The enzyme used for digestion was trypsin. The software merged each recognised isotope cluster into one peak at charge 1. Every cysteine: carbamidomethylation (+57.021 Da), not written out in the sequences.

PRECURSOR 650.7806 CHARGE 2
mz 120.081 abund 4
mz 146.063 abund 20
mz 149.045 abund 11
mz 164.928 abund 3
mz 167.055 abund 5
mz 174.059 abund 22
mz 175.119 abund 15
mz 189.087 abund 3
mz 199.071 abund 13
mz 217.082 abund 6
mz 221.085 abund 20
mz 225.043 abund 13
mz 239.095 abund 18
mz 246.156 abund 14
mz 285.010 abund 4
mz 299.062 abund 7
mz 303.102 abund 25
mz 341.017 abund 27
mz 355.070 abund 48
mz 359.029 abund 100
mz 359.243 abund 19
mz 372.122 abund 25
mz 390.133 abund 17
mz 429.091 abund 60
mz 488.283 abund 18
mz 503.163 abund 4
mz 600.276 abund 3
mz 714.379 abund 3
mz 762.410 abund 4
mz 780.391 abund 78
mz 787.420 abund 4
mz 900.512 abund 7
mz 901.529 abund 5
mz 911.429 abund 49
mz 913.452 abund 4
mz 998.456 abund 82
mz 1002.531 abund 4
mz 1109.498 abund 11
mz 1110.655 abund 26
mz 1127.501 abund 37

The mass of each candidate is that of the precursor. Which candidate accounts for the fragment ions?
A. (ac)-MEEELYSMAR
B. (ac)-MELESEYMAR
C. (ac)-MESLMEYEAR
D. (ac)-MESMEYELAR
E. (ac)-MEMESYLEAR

Best fit: D
A count of matched b and y ions gives 6 for A, 6 for B, 8 for C, 11 for D and 7 for E.

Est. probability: 99%
Identified fragments:
- a1, 146.063
- b1, 174.059
- y1, 175.119
- internal ES-28, 189.087
- internal ES-18, 199.071
- internal ES, 217.082
- y2, 246.156
- b2, 303.102
- y3, 359.243
- b3-18, 372.122
- b3, 390.133
- y4, 488.283
- b4-18, 503.163
- y6, 780.391
- y7, 911.429
- y8, 998.456
- y9-18, 1109.498
- y9, 1127.501